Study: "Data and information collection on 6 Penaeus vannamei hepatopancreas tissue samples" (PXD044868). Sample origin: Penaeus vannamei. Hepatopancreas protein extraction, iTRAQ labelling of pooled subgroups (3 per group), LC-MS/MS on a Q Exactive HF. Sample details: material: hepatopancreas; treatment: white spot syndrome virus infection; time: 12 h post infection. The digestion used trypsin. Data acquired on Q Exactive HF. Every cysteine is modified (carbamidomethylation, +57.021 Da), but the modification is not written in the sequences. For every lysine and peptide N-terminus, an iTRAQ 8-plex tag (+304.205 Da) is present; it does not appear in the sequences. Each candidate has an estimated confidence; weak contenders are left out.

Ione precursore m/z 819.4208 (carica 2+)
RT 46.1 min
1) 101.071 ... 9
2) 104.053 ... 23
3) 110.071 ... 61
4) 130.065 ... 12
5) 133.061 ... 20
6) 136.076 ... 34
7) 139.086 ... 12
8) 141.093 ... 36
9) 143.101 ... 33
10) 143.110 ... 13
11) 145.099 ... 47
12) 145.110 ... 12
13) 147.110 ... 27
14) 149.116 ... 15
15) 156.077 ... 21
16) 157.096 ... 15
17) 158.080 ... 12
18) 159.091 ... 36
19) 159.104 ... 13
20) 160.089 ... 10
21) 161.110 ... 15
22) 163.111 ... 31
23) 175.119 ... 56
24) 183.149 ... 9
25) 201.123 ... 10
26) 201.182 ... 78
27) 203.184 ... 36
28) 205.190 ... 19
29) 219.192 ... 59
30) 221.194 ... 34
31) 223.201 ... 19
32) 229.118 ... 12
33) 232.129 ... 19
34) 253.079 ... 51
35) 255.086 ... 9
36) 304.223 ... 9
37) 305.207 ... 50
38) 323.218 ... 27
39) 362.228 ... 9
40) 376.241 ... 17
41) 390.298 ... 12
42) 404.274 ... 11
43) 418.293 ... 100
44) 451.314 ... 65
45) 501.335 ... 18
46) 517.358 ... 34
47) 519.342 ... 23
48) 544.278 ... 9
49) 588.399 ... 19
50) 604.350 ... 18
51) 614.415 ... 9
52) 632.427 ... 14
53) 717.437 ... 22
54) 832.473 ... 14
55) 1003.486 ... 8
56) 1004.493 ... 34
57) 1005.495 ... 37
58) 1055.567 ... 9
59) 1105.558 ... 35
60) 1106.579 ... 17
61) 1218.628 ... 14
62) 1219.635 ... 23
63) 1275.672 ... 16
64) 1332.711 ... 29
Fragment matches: y1 +N = 133.06, y2 +V = 232.13, b1 +L = 418.29, b2 +V = 517.36, b3 +A = 588.40, b4 +E = 717.44, b5 +D = 832.47, b8 +GTD = 1105.56, b9 +L = 1218.63, b10 +G = 1275.67, a1 = 390.30, immonium M = 104.05
Candidates, best first:
- LVAEDGTDLGMVN (0.99)
Modifications: only the fixed ones; Precursor error: -0.9 ppm; Share of listed intensity explained: 20%; Cleavages seen: 10 of 12; Species: Penaeus vannamei; Neutral mass: 1636.827 Da